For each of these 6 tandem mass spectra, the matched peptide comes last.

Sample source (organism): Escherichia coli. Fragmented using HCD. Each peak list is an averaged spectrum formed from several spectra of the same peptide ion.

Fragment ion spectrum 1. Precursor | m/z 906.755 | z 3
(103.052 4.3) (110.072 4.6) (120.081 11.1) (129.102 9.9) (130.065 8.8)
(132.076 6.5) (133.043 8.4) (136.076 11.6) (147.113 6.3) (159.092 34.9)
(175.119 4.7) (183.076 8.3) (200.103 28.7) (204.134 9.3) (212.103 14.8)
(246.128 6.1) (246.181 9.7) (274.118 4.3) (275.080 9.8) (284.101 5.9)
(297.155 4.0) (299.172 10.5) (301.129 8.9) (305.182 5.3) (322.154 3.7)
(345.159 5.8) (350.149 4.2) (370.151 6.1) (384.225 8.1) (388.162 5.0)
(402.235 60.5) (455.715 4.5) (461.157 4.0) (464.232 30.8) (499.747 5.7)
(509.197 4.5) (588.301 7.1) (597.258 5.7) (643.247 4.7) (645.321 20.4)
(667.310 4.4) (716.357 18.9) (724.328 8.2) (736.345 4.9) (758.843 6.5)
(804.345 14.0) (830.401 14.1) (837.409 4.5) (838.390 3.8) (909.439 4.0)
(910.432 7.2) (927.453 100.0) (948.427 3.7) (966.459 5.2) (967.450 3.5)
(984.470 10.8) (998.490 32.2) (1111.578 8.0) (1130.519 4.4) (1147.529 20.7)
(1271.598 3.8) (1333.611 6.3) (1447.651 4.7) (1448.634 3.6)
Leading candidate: AQVWNHTFYWNC(cam)LAPNAGGEPTGK
Estimated probability: 0.99
Other possibilities: none
Backbone bonds with an ion: 18 of 23
Taxon: Escherichia coli
Residues the ladder does not order: A1-Q2, W4-H6, T7-F8, G19-E20
Peak labels:
110.072,immonium H
120.081,immonium F
129.102,y1-H2O
133.043,immonium C(cam)
136.076,immonium Y
147.113,y1
159.092,immonium W
183.076,b2-NH3
200.103,b2
204.134,y2
212.103,PN internal
246.128,C(cam)L-CO internal
274.118,C(cam)L internal
275.080,NC(cam) internal
299.172,b3
301.129,WN internal
305.182,y3
322.154,YW-CO internal
345.159,C(cam)LA internal
350.149,YW internal
384.225,y4-H2O
388.162,NC(cam)L internal
402.235,y4
455.715,y10-NH3++
461.157,WNC(cam) internal
464.232,y10++
499.747,y11++
588.301,y6
645.321,y7
667.310,b10++
716.357,y8
724.328,b11++
736.345,b6
804.345,b12++
830.401,y9
909.439,y10-H2O
910.432,y10-NH3
927.453,y10
966.459,b8-H2O
967.450,b8-NH3
984.470,b8
998.490,y11
1111.578,y12
1147.529,b9
1271.598,y13
1333.611,b10
1447.651,b11
1448.634,b11 M+1

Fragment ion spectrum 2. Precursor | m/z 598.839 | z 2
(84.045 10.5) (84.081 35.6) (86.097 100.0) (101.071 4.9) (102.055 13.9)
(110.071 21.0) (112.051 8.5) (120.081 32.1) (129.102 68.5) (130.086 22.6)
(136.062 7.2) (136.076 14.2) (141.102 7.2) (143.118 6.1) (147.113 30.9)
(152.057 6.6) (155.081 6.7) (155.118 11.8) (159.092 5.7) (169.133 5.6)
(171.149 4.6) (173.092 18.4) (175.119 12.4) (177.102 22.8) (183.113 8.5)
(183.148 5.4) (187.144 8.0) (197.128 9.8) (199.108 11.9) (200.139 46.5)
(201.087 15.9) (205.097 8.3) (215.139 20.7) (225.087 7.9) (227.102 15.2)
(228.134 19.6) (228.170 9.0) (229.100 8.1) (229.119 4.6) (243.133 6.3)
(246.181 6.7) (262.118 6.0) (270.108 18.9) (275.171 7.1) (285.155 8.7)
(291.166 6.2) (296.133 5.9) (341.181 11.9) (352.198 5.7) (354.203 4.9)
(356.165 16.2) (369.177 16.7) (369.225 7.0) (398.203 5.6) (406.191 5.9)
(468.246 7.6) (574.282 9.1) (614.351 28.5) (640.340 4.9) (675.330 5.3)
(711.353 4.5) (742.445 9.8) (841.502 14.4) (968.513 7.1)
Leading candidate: C(pyrocam)IVVKPGDVVK
Estimated probability: 0.99
Other possibilities: none
Backbone bonds with an ion: 5 of 10
Taxon: Escherichia coli
Residues the ladder does not order: C1-V3, P6-V9
Peak labels:
84.081,immonium K-NH3
86.097,immonium L/I
129.102,y1-H2O
130.086,y1-NH3
147.113,y1
228.170,y2-H2O
229.100,a2
246.181,y2
270.108,PGD internal
356.165,b3
369.177,PGDV internal
398.203,KPGD internal
468.246,PGDVV internal
614.351,y6
742.445,y7

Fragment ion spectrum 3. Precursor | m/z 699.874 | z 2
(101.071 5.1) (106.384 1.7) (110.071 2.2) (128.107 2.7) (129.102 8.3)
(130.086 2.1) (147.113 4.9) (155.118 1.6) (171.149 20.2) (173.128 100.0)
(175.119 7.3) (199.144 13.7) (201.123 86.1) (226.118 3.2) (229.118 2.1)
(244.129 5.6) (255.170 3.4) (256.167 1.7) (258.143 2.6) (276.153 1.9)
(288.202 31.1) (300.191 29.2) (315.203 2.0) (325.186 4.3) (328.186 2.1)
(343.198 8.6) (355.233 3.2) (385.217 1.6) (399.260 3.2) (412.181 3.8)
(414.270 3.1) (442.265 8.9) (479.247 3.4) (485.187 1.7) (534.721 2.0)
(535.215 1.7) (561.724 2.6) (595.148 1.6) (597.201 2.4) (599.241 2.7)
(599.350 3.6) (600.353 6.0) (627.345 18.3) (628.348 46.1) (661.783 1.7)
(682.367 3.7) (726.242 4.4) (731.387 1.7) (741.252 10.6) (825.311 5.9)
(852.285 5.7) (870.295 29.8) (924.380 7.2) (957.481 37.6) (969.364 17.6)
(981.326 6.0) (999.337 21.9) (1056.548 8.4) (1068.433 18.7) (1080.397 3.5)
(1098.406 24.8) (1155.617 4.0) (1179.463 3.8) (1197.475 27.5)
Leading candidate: DKVVPEAMEKPR
Estimated probability: 0.90
Other possibilities: none
Backbone bonds with an ion: 5 of 11
Taxon: Escherichia coli
Residues the ladder does not order: D1-K2, P5-E6, A7-P11
Peak labels:
175.119,y1
226.118,b2-H2O
244.129,b2
315.203,a3
325.186,b3-H2O
343.198,b3
414.270,a4
442.265,b4
479.247,y8++
731.387,y6
957.481,y8
1056.548,y9
1155.617,y10

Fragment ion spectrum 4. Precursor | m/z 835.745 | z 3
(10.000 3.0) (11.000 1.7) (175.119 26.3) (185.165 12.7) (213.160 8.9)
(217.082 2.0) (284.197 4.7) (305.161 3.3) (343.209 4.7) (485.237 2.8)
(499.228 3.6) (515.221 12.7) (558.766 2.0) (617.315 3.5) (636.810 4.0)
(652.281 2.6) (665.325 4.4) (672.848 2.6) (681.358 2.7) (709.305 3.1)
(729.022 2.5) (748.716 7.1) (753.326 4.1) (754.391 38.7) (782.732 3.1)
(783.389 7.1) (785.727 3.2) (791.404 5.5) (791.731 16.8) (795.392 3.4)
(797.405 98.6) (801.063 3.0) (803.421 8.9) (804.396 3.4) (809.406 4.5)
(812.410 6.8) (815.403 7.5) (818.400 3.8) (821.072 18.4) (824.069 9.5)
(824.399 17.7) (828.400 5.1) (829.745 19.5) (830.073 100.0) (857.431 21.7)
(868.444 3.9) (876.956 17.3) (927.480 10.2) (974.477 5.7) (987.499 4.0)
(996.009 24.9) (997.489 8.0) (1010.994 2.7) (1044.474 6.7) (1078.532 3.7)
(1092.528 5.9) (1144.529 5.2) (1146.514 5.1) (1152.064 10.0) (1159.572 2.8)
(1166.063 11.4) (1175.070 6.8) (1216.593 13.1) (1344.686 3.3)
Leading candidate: DEGGRHTPFFKGYRPQFYFR
Estimated probability: 0.99
Other possibilities: none
Backbone bonds with an ion: 13 of 19
Residues the ladder does not order: G3-R5, P8-F9, Y13-R14, P15-F17
Peak labels:
175.119,y1
217.082,a2
305.161,y2-NH3
499.228,b9++
515.221,b5
617.315,y9++
636.810,b11++
652.281,b6
665.325,b12++
672.848,y10-NH3++
681.358,y10++
753.326,b7
754.391,y18+++
797.405,y19+++
829.745,precursor-H2O+++
830.073,precursor-NH3+++
857.431,y6
868.444,y13-NH3++
876.956,y13++
927.480,y14++
987.499,y15-NH3++
996.009,y15++
1010.994,b17++
1092.528,b18++
1144.529,b10
1159.572,y8-NH3
1166.063,b19++
1216.593,y9-NH3
1344.686,y10-NH3

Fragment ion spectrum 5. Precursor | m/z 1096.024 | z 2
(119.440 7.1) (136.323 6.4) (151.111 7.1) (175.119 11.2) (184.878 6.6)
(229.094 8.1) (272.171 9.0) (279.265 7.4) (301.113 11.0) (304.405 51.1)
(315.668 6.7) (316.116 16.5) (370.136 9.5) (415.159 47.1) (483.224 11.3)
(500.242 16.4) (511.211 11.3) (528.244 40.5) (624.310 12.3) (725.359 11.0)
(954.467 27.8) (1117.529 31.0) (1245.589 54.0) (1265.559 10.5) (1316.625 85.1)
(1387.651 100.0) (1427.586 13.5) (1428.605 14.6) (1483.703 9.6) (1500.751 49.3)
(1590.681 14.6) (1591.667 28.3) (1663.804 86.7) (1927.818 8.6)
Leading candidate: DANNIYLAAQYTQTYNATR
Estimated probability: 0.99
Other possibilities: none
Backbone bonds with an ion: 12 of 18
Taxon: Escherichia coli
Residues the ladder does not order: D1-N3, T12-Q13, Y15-T18
Peak labels:
175.119,y1
229.094,NN internal
301.113,b3
415.159,b4
500.242,a5
511.211,b5-NH3
528.244,b5
624.310,y5
725.359,y6
954.467,y8
1117.529,y9
1245.589,y10
1316.625,y11
1387.651,y12
1500.751,y13
1663.804,y14

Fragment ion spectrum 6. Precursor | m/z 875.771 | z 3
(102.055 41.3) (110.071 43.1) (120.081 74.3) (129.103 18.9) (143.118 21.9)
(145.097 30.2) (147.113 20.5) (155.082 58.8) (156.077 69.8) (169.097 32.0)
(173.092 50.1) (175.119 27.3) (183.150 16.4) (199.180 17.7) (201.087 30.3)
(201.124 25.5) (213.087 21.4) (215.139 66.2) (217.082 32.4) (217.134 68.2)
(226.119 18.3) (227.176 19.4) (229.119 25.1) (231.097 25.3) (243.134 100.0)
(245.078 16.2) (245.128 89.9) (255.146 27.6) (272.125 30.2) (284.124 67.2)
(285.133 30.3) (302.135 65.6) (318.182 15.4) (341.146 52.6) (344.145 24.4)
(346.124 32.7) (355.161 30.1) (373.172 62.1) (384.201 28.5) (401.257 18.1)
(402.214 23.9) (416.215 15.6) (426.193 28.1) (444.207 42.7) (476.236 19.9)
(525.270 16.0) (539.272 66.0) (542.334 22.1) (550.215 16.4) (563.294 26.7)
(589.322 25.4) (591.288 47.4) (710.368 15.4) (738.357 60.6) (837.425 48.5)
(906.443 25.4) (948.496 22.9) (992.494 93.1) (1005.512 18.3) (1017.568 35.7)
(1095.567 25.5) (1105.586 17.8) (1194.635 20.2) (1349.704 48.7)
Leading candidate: ATEAAVSEEFGLAPFLPDQIHFVH
Estimated probability: 0.90
Other possibilities: none
Backbone bonds with an ion: 11 of 23
Taxon: Escherichia coli
Residues the ladder does not order: A1-T2, V6-A13, P14-F15, P17-I20
Peak labels:
102.055,immonium E
110.071,immonium H
120.081,immonium F
145.097,a2
155.082,b2-H2O
156.077,y1
173.092,b2
255.146,y2
272.125,EAA internal
284.124,b3-H2O
285.133,b3-H2O M+1
302.135,b3
318.182,FGL internal
341.146,PDQ internal
346.124,SEE internal
355.161,b4-H2O
373.172,b4
384.201,y3-H2O
402.214,y3
416.215,a5
444.207,b5
525.270,b6-H2O
539.272,y4
591.288,PDQIH internal
738.357,PDQIHF internal
992.494,y8
1105.586,y9
1349.704,y11